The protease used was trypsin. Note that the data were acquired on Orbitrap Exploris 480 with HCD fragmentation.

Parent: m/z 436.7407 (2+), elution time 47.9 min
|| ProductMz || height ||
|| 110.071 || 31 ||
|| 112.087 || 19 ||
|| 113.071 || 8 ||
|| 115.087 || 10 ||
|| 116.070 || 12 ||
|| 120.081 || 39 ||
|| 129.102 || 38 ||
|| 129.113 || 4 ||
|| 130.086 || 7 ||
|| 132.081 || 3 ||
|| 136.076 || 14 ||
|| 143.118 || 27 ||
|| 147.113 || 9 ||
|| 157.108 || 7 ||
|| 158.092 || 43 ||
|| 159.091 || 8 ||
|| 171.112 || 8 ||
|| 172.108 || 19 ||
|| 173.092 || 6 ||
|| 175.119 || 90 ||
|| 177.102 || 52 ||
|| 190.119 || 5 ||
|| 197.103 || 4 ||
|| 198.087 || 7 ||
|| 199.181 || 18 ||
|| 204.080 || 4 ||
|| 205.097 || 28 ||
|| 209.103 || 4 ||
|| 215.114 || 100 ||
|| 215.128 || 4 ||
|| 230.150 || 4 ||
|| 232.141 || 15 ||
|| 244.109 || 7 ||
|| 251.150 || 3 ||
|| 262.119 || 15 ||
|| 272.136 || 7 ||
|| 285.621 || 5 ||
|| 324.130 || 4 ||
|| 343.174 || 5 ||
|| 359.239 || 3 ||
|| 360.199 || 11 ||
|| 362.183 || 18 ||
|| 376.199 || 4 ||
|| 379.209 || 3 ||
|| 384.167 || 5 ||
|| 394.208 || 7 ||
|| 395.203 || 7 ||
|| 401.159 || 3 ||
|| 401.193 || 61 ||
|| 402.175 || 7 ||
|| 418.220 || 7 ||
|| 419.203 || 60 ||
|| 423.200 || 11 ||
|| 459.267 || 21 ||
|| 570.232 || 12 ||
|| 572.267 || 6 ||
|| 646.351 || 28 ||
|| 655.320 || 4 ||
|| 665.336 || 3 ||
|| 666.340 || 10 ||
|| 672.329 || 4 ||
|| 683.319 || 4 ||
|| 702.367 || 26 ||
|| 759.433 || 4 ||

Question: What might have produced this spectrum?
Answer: AVGWVAGGR
Conf.: confident, 98%

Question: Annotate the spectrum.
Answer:
215.114: y2-NH3
175.119: y1
158.092: y1-NH3
143.118: a2
702.367: y7
459.267: y5
112.087: Imm-R-NH3
232.141: y2
360.199: y4
171.112: b2
159.091: Imm-W
272.136: y3-NH3
157.108: y1-H2O
343.174: y4-NH3
129.113: Imm-R

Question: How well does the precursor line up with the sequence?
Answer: The computed m/z is 436.7405; the error is therefore +0.5 ppm.

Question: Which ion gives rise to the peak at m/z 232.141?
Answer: The peak at m/z 232.141 belongs to y2, i.e. the last 2 residues (GR), charge 1+.

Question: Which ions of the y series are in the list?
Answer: y1, y2, y4, y5 and y7.